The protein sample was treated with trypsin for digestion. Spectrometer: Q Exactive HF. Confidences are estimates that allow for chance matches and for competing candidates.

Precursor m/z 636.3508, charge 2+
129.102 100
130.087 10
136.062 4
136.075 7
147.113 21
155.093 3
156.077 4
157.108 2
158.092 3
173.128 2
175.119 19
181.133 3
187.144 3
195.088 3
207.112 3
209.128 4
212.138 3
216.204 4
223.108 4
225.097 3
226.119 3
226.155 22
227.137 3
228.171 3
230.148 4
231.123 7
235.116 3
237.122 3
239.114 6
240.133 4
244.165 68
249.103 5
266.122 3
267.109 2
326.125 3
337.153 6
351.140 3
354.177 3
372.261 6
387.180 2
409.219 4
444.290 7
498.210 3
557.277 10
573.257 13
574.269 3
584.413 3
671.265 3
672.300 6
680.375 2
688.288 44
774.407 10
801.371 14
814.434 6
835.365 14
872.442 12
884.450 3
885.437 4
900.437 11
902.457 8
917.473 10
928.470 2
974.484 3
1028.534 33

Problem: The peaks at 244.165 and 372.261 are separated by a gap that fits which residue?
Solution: The peaks are 128.096 apart, matching lysine (K) with residue mass 128.095.

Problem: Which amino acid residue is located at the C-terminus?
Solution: Lysine (K)

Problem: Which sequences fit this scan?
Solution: VDRSDDIVKPK
Confidence in the match: confident, 99%

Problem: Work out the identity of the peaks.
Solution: 129.10 (y(1)-18) | 130.09 (y(1)-17) | 147.11 (y(1)) | 226.16 (y(2)-18) | 227.14 (y(2)-17) | 244.17 (y(2)) | 354.18 (b(3)-17) | 372.26 (y(3)) | 573.26 (b(5)) | 584.41 (y(5)) | 671.27 (b(6)-17) | 688.29 (b(6)) | 801.37 (b(7)) | 872.44 (a(8)) | 900.44 (b(8)) | 1028.53 (b(9))

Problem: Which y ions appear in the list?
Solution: y1, y2, y3 and y5.

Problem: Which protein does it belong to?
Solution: Multiprotein-bridging factor 1 (mbf1, Q4WX89, Aspergillus fumigatus), residues 67 to 77; number of other genes with the same peptide: 6.